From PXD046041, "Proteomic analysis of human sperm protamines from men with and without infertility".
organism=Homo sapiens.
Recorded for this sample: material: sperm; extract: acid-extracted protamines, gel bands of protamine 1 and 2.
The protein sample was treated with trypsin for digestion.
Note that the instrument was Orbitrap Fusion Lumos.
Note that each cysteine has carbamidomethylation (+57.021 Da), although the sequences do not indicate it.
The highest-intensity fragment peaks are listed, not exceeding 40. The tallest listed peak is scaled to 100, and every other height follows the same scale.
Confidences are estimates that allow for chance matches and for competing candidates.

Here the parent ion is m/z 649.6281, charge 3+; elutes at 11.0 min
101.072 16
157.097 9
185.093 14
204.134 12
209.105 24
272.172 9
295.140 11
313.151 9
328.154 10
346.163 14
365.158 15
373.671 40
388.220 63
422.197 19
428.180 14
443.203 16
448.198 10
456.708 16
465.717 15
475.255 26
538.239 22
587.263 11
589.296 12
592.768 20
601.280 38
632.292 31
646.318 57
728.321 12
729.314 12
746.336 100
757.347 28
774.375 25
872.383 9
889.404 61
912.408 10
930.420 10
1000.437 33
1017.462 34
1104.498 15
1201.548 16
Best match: AHHGTQNPSQDQGNSPSGK
ID confidence: 0.99
PTMs: none | Calculated monoisotopic mass: 1945.8627 Da | Bonds covered: 13 of 18 | Source protein: Semenogelin-2 (SEMG2, Q02383) | Protein positions: 135-153 | Protein's organism: Homo sapiens | Specificity: one end was not made by the enzyme | Stretches of unproven order: A1-H2, G4-Q6, P16-S17, G18-K19
Annotated peaks: imm Q = 101.072 | int(PS-CO) = 157.097 | int(PS) = 185.093 | y2 = 204.134 | b2 = 209.105 | int(PSQ-H2O) = 295.140 | int(PSQ) = 313.151 | b3-H2O = 328.154 | b3 = 346.163 | b7-NH3++ = 365.158 | b7++ = 373.671 | y4 = 388.220 | b8++ = 422.197 | int(PSQD) = 428.180 | b9-H2O++ = 456.708 | b9++ = 465.717 | y5 = 475.255 | b11++ = 587.263 | y6 = 589.296 | y12-NH3++ = 592.768 | y12++ = 601.280 | b6 = 632.292 | y7 = 646.318 | b7-H2O = 728.321 | b7-NH3 = 729.314 | b7 = 746.336 | y8-NH3 = 757.347 | y8 = 774.375 | b17++ = 872.383 | y9 = 889.404 | b9-H2O = 912.408 | b9 = 930.420 | y10-NH3 = 1000.437 | y10 = 1017.462 | y11 = 1104.498 | y12 = 1201.548